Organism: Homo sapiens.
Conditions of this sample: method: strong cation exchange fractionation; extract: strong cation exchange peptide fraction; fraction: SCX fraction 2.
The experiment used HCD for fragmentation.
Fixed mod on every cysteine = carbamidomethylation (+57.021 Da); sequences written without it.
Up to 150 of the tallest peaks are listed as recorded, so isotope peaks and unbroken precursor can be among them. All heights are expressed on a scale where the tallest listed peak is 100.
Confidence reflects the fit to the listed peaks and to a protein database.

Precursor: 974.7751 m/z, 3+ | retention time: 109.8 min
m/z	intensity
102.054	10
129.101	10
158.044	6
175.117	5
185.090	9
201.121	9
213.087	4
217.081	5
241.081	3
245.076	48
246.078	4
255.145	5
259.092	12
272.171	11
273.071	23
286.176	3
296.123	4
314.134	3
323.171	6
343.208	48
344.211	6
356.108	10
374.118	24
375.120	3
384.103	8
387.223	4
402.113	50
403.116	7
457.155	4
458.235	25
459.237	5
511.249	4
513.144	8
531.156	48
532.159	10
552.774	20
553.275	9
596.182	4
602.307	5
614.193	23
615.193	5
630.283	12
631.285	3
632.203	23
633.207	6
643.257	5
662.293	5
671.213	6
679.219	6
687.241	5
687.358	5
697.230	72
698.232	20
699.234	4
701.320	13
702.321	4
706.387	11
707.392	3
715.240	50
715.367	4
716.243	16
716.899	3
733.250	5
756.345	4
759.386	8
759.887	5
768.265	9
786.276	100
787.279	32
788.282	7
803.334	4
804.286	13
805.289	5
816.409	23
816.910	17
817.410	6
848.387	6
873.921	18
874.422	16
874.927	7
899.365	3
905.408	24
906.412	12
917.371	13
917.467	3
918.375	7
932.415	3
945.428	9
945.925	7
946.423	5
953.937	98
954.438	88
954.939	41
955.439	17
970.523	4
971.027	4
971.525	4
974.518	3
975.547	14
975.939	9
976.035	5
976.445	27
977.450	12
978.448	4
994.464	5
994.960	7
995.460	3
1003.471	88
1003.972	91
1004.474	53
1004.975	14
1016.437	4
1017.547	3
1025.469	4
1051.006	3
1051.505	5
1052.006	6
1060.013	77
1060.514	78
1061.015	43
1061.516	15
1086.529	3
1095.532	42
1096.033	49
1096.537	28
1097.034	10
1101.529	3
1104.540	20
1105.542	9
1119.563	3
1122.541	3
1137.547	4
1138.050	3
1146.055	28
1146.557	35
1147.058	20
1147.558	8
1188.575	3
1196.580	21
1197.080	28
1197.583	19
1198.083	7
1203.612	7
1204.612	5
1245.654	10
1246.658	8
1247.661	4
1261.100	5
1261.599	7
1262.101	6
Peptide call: (ac)-DDEETTALVCDNGSGLVKAGFAGDDAPR
Chance of being right: 99%
PTMs: acetylation on the N-terminus | Explained intensity: 86% | Backbone bonds with an ion: 24 of 27 | From protein: Actin, alpha cardiac muscle 1 (ACTC1, P68032) | Position in protein: 3-30 | Species: Homo sapiens | Order not shown by the fragments: G13-S14, G15-L16, G23-D24
Peaks accounted for:
mz,ion
102.05,imm(E)
158.04,b1
175.12,y1
241.08,EE-H2O internal
245.08,a2
246.08,a2 isotope
255.15,y2-NH3
259.09,EE internal
272.17,y2
273.07,b2
286.18,TAL internal
343.21,y3
344.21,y3 isotope
374.12,a3
375.12,a3 isotope
384.10,b3-H2O
387.22,TTAL internal
402.11,b3
403.12,b3 isotope
458.24,y4
459.24,y4 isotope
513.14,b4-H2O
531.16,b4
532.16,b4 isotope
552.77,y11^2+
553.28,y11^2+ isotope
602.31,y12^2+
614.19,b5-H2O
615.19,b5-H2O isotope
630.28,y6
631.29,y6 isotope
632.20,b5
633.21,b5 isotope
687.36,y14^2+
701.32,y7
702.32,y7 isotope
715.24,b6-H2O
716.24,b6-H2O isotope
733.25,b6
759.39,y16^2+
759.89,y16^2+ isotope
786.28,b7-H2O
787.28,b7-H2O isotope
788.28,b7-H2O 2nd isotope
804.29,b7
805.29,b7 isotope
816.41,y17^2+
816.91,y17^2+ isotope
817.41,y17^2+ 2nd isotope
848.39,y8
873.92,y18^2+
874.42,y18^2+ isotope
874.93,y18^2+ 2nd isotope
899.37,b8-H2O
905.41,y9
906.41,y9 isotope
917.37,b8
918.38,b8 isotope
945.43,y19-NH3^2+
945.93,y19-NH3^2+ isotope
946.42,y19-NH3^2+ 2nd isotope
953.94,y19^2+
954.44,y19^2+ isotope
954.94,y19^2+ 2nd isotope
955.44,y19^2+ 3rd isotope
976.45,y10
977.45,y10 isotope
978.45,y10 2nd isotope
994.46,y20-H2O^2+
994.96,y20-NH3^2+
995.46,y20-NH3^2+ isotope
1003.47,y20^2+
1003.97,y20^2+ isotope
1004.47,y20^2+ 2nd isotope
1004.98,y20^2+ 3rd isotope
1016.44,b9
1051.01,y21-H2O^2+
1051.51,y21-NH3^2+
1052.01,y21-NH3^2+ isotope
1060.01,y21^2+
1060.51,y21^2+ isotope
1061.02,y21^2+ 2nd isotope
1061.52,y21^2+ 3rd isotope
1086.53,y11-H2O
1095.53,y22^2+
1096.03,y22^2+ isotope
1096.54,y22^2+ 2nd isotope
1097.03,y22^2+ 3rd isotope
1104.54,y11
1105.54,y11 isotope
1137.55,y23-NH3^2+
1138.05,y23-NH3^2+ isotope
1146.06,y23^2+
1146.56,y23^2+ isotope
1147.06,y23^2+ 2nd isotope
1147.56,y23^2+ 3rd isotope
1196.58,y24^2+
1197.08,y24^2+ isotope
1197.58,y24^2+ 2nd isotope
1198.08,y24^2+ 3rd isotope
1203.61,y12
1204.61,y12 isotope
1261.10,y25^2+
1261.60,y25^2+ isotope
1262.10,y25^2+ 2nd isotope